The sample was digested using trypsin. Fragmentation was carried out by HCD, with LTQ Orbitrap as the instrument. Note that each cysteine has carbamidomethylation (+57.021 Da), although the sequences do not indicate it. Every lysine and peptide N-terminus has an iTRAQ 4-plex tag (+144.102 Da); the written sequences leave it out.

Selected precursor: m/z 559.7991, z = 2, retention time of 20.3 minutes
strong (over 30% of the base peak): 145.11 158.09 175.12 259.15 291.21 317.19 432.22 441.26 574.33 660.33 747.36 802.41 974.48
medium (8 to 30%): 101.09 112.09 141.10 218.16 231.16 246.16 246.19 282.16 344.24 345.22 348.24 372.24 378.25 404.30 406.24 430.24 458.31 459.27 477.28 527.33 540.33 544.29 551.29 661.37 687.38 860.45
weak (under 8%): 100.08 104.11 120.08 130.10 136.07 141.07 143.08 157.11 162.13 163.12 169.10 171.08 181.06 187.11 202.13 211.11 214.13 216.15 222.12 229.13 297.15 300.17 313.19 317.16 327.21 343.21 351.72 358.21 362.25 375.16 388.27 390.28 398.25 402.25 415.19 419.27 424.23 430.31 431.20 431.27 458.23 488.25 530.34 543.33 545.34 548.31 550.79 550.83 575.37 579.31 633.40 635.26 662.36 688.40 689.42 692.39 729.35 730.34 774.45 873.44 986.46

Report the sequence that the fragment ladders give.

Precursor at m/z 559.7991 and 2+, hence neutral mass 1117.584 Da.

We read the y series from the C-terminus, starting from water plus a proton (19.018):
y1 175.12: +156.10 = R
y2 246.16: +71.04 = A
y3 317.19: +71.03 = A
y4 432.22: +115.03 = D
y6 660.33: +228.11 = tentatively D + L/I, or E + V, or M + P, order unknown
y7 747.36: +87.03 = S
y8 860.45: +113.09 = L/I
Subtracting the last y ion from MH+: 258.14 = N with the terminal +144.10

Take a proton (1.007) as the start and read the b series from the N-terminus:
b1 259.15: +258.14 = N with the terminal +144.10
b2 372.24: +113.09 = L/I
b3 459.27: +87.03 = S
b5 687.38: +228.11 = tentatively D + L/I, or E + V, or M + P, order unknown
b6 802.41: +115.03 = D
b7 873.44: +71.03 = A
Last b -> MH+ - H2O (whole peptide): 227.14 = tentatively A + R, or L/I + N, or Q + V, order unknown

These singly charged ions give only part of the sequence: NLS(228.11 Da)DAAR. L = Leu or Ile.

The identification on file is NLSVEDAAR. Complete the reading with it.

- VE: calculated 228.111, observed 228.11
Calculated mass 1117.585 Da; observed 1117.584 Da.

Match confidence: 0.99
Interpreted peaks: 175.12 is y1 | 246.16 is y2 | 317.19 is y3 | 432.22 is y4 | 660.33 is y6 | 747.36 is y7 | 860.45 is y8 | 259.15 is b1 | 372.24 is b2 | 459.27 is b3 | 687.38 is b5 | 802.41 is b6 | 873.44 is b7 | 157.11 is y1-18 | 158.09 is y1-17 | 229.13 is y2-17 | 300.17 is y3-17 | 415.19 is y4-17 | 729.35 is y7-18 | 730.34 is y7-17 | 441.26 is b3-18 | 540.33 is b4-18 | 231.16 is a1 | 344.24 is a2 | 431.27 is a3 | 550.79 is precursor-18^2 | 551.29 is precursor-17^2 | 143.08 is AA internal | 169.10 is SV-18 internal | 187.11 is SV internal | 112.09 is immonium R-17 | 145.11 is cleaved tag